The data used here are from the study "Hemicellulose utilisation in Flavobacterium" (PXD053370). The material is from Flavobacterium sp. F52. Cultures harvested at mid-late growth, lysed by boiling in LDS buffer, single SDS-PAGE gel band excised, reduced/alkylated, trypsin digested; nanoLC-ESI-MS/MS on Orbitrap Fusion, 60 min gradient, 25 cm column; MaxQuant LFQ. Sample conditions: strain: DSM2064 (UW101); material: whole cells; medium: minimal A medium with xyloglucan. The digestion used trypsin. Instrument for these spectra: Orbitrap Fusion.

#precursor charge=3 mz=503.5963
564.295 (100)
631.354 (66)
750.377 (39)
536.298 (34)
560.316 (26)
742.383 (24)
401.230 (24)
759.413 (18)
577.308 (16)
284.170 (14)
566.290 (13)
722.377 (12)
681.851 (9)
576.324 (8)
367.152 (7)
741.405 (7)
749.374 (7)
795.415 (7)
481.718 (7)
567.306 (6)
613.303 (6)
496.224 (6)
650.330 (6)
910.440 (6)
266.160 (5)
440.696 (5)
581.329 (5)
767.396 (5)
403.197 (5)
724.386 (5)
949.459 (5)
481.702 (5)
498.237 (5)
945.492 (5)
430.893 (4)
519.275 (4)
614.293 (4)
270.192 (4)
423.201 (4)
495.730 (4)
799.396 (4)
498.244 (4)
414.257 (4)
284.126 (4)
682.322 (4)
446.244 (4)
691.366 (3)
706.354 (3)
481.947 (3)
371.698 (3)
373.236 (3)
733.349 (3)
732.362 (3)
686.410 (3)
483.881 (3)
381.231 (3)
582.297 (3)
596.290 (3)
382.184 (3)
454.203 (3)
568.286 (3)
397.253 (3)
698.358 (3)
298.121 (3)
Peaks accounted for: {"y2 +HK": 284.170, "y3 +L": 397.253, "y4 +Y": 560.316, "y5 +A": 631.354, "y6 +Q": 759.413, "y7 +W": 945.492, "b2 +RL": 270.192, "b3 +M": 401.230, "b4 +Y": 564.295, "b5 +W": 750.377, "b7 +QA": 949.459, "b9++ +YL": 613.303, "b10++ +H": 681.851, "y2-H2O": 266.160, "y6-NH3": 742.383, "y6-NH3++": 371.698, "b5-H2O": 732.362, "b5-NH3": 733.349, "a3": 373.236, "a4": 536.298, "a5": 722.377}
Leading candidate: RLMYWQAYLHK (confidence 99%)
Modified residues: none
Molecular formula: C72H105N19O15S
Precursor mass error: -5.8 ppm
Backbone bonds with an ion: 9 of 10
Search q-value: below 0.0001
Neutral mass: 1507.767 Da